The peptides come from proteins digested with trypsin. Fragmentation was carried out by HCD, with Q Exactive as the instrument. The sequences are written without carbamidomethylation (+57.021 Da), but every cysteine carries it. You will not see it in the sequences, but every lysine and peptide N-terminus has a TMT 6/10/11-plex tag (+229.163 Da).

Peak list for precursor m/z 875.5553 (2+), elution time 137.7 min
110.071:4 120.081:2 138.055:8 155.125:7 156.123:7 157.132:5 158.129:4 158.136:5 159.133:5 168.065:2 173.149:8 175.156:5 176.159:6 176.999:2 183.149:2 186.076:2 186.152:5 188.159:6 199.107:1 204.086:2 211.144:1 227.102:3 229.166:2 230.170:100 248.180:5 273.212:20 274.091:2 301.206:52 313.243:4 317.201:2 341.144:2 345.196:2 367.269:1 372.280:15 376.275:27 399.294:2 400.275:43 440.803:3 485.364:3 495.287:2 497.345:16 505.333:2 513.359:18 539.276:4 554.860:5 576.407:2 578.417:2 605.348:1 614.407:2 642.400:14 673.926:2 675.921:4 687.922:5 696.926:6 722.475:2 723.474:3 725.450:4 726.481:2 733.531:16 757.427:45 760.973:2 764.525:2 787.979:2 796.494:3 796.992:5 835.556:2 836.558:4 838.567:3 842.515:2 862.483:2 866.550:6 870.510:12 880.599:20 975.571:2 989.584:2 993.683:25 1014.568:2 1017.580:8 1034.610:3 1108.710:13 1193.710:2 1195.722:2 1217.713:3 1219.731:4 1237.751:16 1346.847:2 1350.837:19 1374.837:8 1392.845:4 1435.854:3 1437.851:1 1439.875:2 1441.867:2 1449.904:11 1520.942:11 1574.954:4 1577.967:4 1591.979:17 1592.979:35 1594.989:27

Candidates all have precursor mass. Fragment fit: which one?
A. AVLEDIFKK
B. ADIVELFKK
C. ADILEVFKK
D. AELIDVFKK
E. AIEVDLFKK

A, i.e. AVLEDIFKK. Matched b and y ions by option: 21 for A, 13 for B, 13 for C, 10 for D and 16 for E.

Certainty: confident, 99%
Identified fragments: [(120.081, "imm F"), (230.170, "cleaved tag"), (273.212, "a1"), (301.206, "b1"), (372.280, "a2"), (376.275, "y1"), (400.275, "b2"), (485.364, "a3"), (497.345, "y4++"), (505.333, "internal-FK"), (513.359, "b3"), (554.860, "y5++"), (614.407, "a4"), (642.400, "b4"), (675.921, "y7++"), (687.922, "b8++"), (725.450, "y8++"), (733.531, "y2"), (757.427, "b5"), (842.515, "a6"), (866.550, "precursor-H2O++"), (870.510, "b6"), (880.599, "y3"), (989.584, "a7"), (993.683, "y4"), (1017.580, "b7"), (1108.710, "y5"), (1219.731, "y6-H2O"), (1237.751, "y6"), (1346.847, "a8"), (1350.837, "y7"), (1374.837, "b8"), (1449.904, "y8")]